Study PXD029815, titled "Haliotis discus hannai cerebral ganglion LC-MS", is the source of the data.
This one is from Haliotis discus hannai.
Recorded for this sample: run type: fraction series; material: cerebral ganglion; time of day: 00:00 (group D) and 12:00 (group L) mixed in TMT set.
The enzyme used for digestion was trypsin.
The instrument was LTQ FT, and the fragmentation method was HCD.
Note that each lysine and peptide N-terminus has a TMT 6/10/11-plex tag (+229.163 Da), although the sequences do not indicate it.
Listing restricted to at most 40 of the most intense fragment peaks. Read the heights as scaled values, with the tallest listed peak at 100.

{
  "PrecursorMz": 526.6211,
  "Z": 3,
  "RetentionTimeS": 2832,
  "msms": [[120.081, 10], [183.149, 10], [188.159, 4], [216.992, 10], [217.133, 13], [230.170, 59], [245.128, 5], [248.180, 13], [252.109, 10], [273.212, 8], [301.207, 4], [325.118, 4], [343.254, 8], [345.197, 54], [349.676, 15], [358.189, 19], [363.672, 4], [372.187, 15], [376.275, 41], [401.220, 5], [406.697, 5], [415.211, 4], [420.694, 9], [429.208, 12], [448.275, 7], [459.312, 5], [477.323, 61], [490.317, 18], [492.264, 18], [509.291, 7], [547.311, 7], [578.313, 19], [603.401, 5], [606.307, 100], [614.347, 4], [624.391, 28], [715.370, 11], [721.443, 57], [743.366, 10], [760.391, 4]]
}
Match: DFNHNPFTK [very strong, 99%]
Chemical formula: C67[13C]8H110N16[15N]2O19; Precursor mass error: +0.7 ppm; Intensity explained: 77%; Backbone bonds with an ion: 8 of 8; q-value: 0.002; From protein: Hemocyanin type 1 (A0A7R6RYX0); Position in protein: 2351-2359; Order taken from the database: none
Fragment ions:
imm. F 120.081
internal PF-28 217.133
intact tag 230.170
internal PF 245.128
internal NH 252.109
b1 345.197
b4-17(2+) 363.672
b4(2+) 372.187
y1 376.275
b5-17(2+) 420.694
b5(2+) 429.208
y2-18 459.312
y2 477.323
b2 492.264
a3 578.313
b3 606.307
y3 624.391
a4 715.370
y4 721.443
b4 743.366